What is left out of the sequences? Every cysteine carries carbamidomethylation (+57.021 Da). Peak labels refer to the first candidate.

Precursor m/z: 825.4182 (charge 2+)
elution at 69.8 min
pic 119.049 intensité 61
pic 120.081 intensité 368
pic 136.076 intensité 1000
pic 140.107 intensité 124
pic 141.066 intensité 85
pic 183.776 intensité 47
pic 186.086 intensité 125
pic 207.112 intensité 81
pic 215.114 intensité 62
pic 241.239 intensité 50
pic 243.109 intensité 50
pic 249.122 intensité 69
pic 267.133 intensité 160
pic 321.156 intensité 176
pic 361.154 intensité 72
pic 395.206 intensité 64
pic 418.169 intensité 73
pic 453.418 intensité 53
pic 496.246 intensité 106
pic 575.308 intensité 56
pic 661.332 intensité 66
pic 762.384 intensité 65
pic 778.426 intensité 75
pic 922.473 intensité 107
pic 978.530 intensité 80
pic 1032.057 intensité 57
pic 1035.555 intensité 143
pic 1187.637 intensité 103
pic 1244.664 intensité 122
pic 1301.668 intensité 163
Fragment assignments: imm(F) 120.081 | imm(Y) 136.076 | b3 186.086 | GGGA internal 243.109 | y2-H2O 249.122 | y2 267.133 | y6 661.332 | y7 762.384 | y11 1187.637 | y12 1244.664 | y13 1301.668
ID: GGAYGGGAK[Propionyl]LTHSGIFT [tentative]
Observed mass: 1648.822 Da

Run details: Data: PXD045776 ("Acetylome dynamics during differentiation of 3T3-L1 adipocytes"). Material from Mus musculus was analysed. Digestion: trypsin. The peptides were measured on Q Exactive HF.